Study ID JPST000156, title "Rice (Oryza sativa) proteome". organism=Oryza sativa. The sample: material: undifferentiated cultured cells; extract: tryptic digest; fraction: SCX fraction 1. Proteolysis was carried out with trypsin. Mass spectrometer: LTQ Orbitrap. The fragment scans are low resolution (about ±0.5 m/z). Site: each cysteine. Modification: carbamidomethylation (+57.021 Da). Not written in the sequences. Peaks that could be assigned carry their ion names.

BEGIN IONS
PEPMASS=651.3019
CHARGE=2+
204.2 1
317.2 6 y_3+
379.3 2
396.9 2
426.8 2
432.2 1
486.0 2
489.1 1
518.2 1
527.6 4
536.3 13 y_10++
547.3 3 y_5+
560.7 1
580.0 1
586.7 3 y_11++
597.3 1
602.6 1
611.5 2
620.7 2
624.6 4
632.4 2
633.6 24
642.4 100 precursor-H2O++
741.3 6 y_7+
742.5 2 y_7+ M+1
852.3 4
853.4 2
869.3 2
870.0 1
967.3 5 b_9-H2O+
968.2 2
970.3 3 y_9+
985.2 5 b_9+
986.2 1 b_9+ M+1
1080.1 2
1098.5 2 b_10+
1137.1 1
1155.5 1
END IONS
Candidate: ETTTQGHDDLGK
Confidence: high, 99%
Alternative assignments: none found
Mods: none
Monoisotopic mass: 1300.5895 Da
Mass error: -0.2 ppm
Intensity explained: 69%
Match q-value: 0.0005
Measured neutral mass: 1300.589 Da